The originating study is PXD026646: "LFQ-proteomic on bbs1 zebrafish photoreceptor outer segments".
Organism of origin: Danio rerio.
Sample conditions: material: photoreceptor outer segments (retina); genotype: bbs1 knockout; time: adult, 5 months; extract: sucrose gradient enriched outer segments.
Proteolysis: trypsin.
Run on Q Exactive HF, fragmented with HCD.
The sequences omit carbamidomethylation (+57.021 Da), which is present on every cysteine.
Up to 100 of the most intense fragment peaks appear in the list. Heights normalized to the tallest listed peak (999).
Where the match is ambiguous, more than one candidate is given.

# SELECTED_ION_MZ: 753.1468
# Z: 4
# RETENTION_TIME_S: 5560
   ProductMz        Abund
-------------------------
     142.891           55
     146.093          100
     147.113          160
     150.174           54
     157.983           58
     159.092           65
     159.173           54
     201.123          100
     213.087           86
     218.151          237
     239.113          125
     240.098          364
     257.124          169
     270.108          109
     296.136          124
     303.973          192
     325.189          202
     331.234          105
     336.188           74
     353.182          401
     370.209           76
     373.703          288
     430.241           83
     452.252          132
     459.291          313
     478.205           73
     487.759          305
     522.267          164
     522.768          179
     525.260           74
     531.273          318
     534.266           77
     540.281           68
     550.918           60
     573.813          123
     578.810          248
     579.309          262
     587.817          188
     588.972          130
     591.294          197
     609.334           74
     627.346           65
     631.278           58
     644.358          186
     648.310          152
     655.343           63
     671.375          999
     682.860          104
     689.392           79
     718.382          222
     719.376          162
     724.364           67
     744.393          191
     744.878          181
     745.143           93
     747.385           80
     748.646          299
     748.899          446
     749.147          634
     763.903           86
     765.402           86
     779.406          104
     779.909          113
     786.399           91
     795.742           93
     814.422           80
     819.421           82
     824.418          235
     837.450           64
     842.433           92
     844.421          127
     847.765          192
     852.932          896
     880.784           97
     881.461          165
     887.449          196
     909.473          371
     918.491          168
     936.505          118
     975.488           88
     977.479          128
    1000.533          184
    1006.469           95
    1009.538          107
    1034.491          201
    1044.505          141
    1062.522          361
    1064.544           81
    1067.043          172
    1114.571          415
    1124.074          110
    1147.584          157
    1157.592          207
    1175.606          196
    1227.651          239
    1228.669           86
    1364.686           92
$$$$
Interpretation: QQLVSAHLDSLLGPDAHINLTDPDGALAK
Match confidence: confident, 99%
Formula: C131H213N37O44; Precursor error: +0.5 ppm; Explained intensity: 69%; Cleavages seen: 22 of 28; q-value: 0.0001; Organism: Danio rerio; Order taken from the database: S5-A6, H7-L8, P14-D15, P23-D24, G25-A26
Labelled peaks:
147.113: y(1)
201.123: y(2)-NH3
213.087: internal-PD
218.151: y(2)
239.113: b(2)-H2O
240.098: b(2)-NH3
257.124: b(2)
270.108: internal-GPD
296.136: internal-SAH
331.234: y(3)
336.188: y(7) 2+
353.182: b(3)-NH3
370.209: b(3)
373.703: b(7)-H2O 2+
430.241: b(8)-H2O 2+
452.252: b(4)-NH3
459.291: y(5)
487.759: b(9)-H2O 2+
531.273: b(10)-H2O 2+
534.266: internal-PDAHI
540.281: b(10) 2+
587.817: b(11)-H2O 2+
609.334: b(6)-H2O
627.346: b(6)
644.358: y(19) 3+
648.310: internal-PDAHIN
671.375: y(7)
682.860: y(13) 2+
718.382: y(14) 2+
747.385: b(7)-NH3
748.646: p-H2O 4+
748.899: p-NH3 4+
749.147: p-NH3 4+ isotope
779.406: b(15)-NH3 2+
779.909: b(15)-NH3 2+ isotope
786.399: y(8)
814.422: b(16)-H2O 2+
824.418: y(16) 2+
844.421: y(17)-NH3 2+
847.765: y(25) 3+
852.932: y(17) 2+
880.784: y(26) 3+
887.449: y(9)
909.473: y(18) 2+
918.491: y(27) 3+
975.488: b(9)-NH3
1000.533: y(10)
1009.538: y(20) 2+
1062.522: b(10)-NH3
1067.043: y(21) 2+
1114.571: y(11)
1175.606: b(11)-NH3
1227.651: y(12)